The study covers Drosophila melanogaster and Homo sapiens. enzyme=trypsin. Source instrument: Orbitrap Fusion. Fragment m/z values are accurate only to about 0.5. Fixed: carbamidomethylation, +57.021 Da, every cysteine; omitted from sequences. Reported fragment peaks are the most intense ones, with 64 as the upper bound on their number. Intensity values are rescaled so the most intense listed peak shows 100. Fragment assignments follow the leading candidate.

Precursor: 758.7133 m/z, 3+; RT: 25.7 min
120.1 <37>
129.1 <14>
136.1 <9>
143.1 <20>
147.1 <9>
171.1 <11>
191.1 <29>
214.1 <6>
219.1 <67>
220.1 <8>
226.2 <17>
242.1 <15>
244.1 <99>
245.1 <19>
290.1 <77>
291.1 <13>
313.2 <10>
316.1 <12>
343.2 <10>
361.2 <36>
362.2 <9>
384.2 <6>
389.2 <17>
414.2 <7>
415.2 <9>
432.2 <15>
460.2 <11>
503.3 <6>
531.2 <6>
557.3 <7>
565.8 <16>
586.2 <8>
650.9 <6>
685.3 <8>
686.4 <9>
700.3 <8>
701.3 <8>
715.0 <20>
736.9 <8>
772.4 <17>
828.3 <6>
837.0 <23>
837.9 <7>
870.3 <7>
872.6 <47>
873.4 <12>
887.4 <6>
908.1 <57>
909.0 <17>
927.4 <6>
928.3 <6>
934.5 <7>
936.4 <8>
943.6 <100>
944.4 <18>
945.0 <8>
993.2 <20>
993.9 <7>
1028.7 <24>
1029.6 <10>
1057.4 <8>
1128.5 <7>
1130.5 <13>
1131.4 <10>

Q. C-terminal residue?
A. K (lysine).

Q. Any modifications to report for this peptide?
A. The answer is no.

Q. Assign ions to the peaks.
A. 147.1 (y1), 244.1 (y2), 343.2 (y3), 414.2 (y4), 685.3 (y7), 928.3 (y9), 1057.4 (y10), 650.9 (y13(2+)), 715.0 (y15(2+)), 772.4 (y16(2+)), 837.0 (y17(2+)), 872.6 (y18(2+)), 908.1 (y19(2+)), 943.6 (y20(2+)), 993.2 (y21(2+)), 1028.7 (y22(2+)), 219.1 (b2), 290.1 (b3), 389.2 (b4), 460.2 (b5), 531.2 (b6), 129.1 (y1-H2O), 226.2 (y2-H2O), 934.5 (y20-H2O(2+)), 191.1 (a2), 432.2 (a5), 503.3 (a6), 686.4 (y14(2+) or y22(3+)), 120.1 (imm. F)

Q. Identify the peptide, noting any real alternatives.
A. FAAVAAAEDGAATAEKDAAEAVPK
Match probability: 99%

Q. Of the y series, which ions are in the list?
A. y1, y2, y3, y4, y7, y9, y10, y13, y15, y16, y17, y18, y19, y20, y21 and y22.

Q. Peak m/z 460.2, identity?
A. The peak at m/z 460.2 is assigned to b5, which represents the first 5 residues (FAAVA), charge 1+.

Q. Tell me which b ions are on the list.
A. b2, b3, b4, b5 and b6.

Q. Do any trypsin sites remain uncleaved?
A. The enzyme failed to cut after K16, giving a count of 1.